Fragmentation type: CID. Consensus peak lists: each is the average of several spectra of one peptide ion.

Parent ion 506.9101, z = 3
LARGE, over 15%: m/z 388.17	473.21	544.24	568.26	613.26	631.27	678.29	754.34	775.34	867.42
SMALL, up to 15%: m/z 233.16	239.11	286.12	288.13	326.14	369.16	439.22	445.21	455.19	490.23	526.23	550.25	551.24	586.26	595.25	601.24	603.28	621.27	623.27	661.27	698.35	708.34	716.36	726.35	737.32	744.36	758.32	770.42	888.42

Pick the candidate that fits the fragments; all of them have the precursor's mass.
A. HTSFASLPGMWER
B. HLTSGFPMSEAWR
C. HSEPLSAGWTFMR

HTSFASLPGMWER, option A. Matches among the b and y ions: 12 for A, 2 for B and 0 for C.

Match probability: 99%
Matched peaks: b2 (239.11), PGM internal (286.12), b3 (326.14), y6^2 (388.17), a4 (445.21), b4-18 (455.19), b4 (473.21), y3 (490.23), b5-18 (526.23), b5 (544.24), PGMWE internal (601.24), a6 (603.28), b6-18 (613.26), y4 (621.27), b6 (631.27), y5-17 (661.27), y5 (678.29), a7 (716.36), b7-18 (726.35), b7 (744.36), y6-17 (758.32), y6 (775.34), y7 (888.42)